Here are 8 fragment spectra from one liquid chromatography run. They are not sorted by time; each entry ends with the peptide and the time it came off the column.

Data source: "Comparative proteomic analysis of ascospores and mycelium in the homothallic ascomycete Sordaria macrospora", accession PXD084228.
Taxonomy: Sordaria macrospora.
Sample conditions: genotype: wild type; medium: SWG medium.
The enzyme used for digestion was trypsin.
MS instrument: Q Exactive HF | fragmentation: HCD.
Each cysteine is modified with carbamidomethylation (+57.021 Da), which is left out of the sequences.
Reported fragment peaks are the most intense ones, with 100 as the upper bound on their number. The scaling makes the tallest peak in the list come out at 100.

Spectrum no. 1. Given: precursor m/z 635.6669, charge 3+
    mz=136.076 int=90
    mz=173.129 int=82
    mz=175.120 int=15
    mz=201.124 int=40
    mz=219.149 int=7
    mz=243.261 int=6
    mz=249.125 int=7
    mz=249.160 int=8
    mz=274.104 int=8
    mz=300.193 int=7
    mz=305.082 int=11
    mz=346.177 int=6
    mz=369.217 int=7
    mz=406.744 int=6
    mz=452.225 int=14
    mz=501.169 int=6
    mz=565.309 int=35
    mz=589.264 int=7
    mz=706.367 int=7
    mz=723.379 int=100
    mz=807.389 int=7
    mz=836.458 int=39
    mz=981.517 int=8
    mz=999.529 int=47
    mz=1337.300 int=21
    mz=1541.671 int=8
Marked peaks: 175.120 is y(1), 452.225 is y(3), 565.309 is y(4), 723.379 is y(6), 836.458 is y(7), 999.529 is y(8), 201.124 is b(2), 300.193 is b(3), 807.389 is b(8), 981.517 is y(8)-H2O, 173.129 is a(2), 249.125 is int(FT), 274.104 is int(TGD), 136.076 is Imm-Y
First choice: TVVFTGDSVYLSALNYR
Confidence in the match: secure, 99%
Not ruled out: nothing close
Eluted at 66.4 min

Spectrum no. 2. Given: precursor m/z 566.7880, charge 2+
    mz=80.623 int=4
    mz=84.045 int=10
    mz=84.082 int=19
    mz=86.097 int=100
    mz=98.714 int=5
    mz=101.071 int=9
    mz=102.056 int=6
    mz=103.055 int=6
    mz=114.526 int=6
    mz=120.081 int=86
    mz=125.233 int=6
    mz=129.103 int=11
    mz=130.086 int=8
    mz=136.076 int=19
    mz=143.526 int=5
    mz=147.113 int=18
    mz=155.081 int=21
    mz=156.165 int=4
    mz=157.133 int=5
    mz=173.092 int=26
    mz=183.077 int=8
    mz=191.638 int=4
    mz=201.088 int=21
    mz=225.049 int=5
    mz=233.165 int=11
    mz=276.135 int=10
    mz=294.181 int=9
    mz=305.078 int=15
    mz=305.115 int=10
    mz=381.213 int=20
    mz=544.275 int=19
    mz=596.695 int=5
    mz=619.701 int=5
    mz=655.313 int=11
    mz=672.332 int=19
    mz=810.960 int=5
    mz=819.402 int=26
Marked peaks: 147.113 is y(1), 294.181 is y(2), 381.213 is y(3), 544.275 is y(4), 672.332 is y(5), 819.402 is y(6), 201.088 is b(2), 129.103 is y(1)-H2O, 130.086 is y(1)-NH3, 655.313 is y(5)-NH3, 183.077 is b(2)-H2O, 102.056 is a(1), 173.092 is a(2), 276.135 is int(FQ), 84.045 is Imm-E-H2O, 84.082 is Imm-K-NH3, 86.097 is Imm-L/I, 101.071 is Imm-Q, 120.081 is Imm-F, 136.076 is Imm-Y
First choice: EALFQYSFK
Confidence in the match: secure, 99%
Not ruled out: nothing close
Eluted at 46.9 min

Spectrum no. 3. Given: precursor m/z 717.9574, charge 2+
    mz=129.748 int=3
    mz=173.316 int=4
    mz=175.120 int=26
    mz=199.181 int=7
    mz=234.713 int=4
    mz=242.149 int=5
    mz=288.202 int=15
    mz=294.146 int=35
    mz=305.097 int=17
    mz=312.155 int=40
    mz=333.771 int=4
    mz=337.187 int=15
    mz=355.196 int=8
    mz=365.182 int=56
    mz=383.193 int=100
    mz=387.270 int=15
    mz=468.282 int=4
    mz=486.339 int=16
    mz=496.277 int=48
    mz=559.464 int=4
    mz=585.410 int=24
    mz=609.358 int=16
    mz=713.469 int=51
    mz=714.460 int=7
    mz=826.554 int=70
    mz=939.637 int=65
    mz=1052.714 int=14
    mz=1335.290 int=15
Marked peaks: 175.120 is y(1), 288.202 is y(2), 387.270 is y(3), 486.339 is y(4), 585.410 is y(5), 713.469 is y(6), 826.554 is y(7), 939.637 is y(8), 1052.714 is y(9), 312.155 is b(3), 383.193 is b(4), 496.277 is b(5), 609.358 is b(6), 294.146 is b(3)-H2O, 365.182 is b(4)-H2O, 355.196 is a(4), 468.282 is a(5), 242.149 is int(LQ)
First choice: (-17.03)-QVTALLLQVVVLR
Confidence in the match: secure, 99%
Not ruled out: nothing close
Eluted at 95.0 min

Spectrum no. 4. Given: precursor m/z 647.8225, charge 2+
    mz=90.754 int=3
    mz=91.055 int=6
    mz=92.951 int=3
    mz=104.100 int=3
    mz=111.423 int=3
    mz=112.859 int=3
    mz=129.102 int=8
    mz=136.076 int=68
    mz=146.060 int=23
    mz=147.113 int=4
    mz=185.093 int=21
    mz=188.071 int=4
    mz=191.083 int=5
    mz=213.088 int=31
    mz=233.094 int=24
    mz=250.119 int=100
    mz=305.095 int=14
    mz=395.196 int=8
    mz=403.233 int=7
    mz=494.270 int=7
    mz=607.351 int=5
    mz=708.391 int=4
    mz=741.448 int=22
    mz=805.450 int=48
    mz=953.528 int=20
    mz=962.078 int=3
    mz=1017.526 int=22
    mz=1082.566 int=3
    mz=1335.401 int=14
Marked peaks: 147.113 is y(1), 395.196 is y(3), 494.270 is y(4), 607.351 is y(5), 708.391 is y(6), 805.450 is y(7), 403.233 is y(7)++, 1017.526 is y(9), 129.102 is y(1)-H2O, 741.448 is y(7)-CH4SO, 953.528 is y(9)-CH4SO, 250.119 is a(2), 185.093 is int(PD-CO), 213.088 is int(PD), 136.076 is Imm-Y
First choice: NYPDPTLVM(+15.99)TK
Confidence in the match: secure, 99%
Not ruled out: nothing close
Eluted at 28.2 min

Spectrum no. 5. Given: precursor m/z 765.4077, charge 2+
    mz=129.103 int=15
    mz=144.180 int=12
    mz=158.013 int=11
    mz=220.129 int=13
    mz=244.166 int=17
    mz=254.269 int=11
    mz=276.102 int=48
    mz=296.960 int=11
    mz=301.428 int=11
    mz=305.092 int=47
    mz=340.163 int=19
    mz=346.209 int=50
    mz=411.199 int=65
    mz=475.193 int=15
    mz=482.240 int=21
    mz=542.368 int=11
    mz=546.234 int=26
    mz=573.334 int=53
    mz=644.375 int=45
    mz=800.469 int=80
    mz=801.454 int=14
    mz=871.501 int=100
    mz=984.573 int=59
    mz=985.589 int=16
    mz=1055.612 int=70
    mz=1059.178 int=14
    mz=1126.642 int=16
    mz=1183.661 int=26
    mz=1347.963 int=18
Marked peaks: 346.209 is y(4), 573.334 is y(7), 644.375 is y(8), 800.469 is y(10), 871.501 is y(11), 984.573 is y(12), 1055.612 is y(13), 1126.642 is y(14), 1183.661 is y(15), 276.102 is b(3), 475.193 is b(6), 546.234 is b(7), 129.103 is y(1)-H2O, 340.163 is b(5)-CH4SO, 411.199 is b(6)-CH4SO
First choice: AGM(+15.99)AGAALAGVAGGIGAAK
Confidence in the match: secure, 99%
Not ruled out: nothing close
Eluted at 35.5 min

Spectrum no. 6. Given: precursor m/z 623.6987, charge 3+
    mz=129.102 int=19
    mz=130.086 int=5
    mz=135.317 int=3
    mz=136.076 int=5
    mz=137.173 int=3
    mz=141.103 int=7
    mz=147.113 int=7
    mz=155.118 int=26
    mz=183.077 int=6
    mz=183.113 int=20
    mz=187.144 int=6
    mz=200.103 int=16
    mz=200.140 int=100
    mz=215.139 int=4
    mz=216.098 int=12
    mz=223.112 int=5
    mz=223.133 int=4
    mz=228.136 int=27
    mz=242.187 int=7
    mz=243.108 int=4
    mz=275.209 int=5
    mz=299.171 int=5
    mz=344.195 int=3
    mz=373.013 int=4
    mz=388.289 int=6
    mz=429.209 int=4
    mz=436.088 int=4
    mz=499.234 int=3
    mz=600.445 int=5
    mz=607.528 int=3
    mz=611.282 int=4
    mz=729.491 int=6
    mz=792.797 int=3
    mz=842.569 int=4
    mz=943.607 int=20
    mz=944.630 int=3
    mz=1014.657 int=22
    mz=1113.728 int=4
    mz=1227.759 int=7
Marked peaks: 147.113 is y(1), 275.209 is y(2), 388.289 is y(3), 600.445 is y(5), 729.491 is y(6), 842.569 is y(7), 943.607 is y(8), 1014.657 is y(9), 1113.728 is y(10), 1227.759 is y(11), 228.136 is b(2), 299.171 is b(3), 129.102 is y(1)-H2O, 130.086 is y(1)-NH3, 200.140 is a(2), 187.144 is int(TI-CO), 200.103 is int(AQ), 215.139 is int(TI), 216.098 is int(NT), 242.187 is int(LK), 243.108 is int(QN), 429.209 is int(NTNV)
First choice: NIAQNTNVATIELVLKK
Confidence in the match: secure, 99%
Not ruled out: nothing close
Eluted at 46.9 min

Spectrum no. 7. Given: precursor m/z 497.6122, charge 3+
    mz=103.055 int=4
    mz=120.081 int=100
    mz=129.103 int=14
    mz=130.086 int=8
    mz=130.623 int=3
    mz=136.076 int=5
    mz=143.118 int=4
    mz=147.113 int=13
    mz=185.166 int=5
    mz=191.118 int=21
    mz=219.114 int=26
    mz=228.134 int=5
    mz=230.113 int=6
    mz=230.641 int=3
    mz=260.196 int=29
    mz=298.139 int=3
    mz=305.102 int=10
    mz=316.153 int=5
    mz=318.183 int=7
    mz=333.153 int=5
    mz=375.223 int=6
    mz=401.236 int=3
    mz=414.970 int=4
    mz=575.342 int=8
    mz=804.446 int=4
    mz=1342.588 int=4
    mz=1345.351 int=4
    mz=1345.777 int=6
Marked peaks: 147.113 is y(1), 260.196 is y(2), 375.223 is y(3), 575.342 is y(5), 804.446 is y(7), 219.114 is b(2), 318.183 is b(3), 129.103 is y(1)-H2O, 130.086 is y(1)-NH3, 191.118 is a(2), 228.134 is int(LN), 230.113 is int(TQ), 298.139 is int(TVD-H2O), 316.153 is int(TVD), 120.081 is Imm-F
First choice: FAVLNAATQTVDIK
Confidence in the match: secure, 99%
Not ruled out: nothing close
Eluted at 48.9 min

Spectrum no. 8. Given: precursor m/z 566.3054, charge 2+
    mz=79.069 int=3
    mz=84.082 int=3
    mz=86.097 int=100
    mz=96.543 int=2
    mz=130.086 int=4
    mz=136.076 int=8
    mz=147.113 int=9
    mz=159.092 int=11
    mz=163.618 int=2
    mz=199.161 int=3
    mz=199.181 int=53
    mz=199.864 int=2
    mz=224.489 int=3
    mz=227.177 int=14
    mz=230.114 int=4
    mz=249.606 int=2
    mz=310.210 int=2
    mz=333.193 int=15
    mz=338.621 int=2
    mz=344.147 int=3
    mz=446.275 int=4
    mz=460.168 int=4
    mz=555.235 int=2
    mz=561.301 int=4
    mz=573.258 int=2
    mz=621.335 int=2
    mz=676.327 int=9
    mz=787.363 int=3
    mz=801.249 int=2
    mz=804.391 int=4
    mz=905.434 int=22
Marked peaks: 147.113 is y(1), 333.193 is y(2), 446.275 is y(3), 561.301 is y(4), 676.327 is y(5), 804.391 is y(6), 905.434 is y(7), 227.177 is b(2), 130.086 is y(1)-NH3, 787.363 is y(6)-NH3, 310.210 is b(3)-H2O, 199.181 is a(2), 230.114 is int(TQ), 344.147 is int(DDL), 460.168 is int(TQDD), 84.082 is Imm-K-NH3, 86.097 is Imm-L/I, 159.092 is Imm-W
First choice: LLTQDDLWK
Confidence in the match: secure, 99%
Not ruled out: nothing close
Eluted at 43.3 min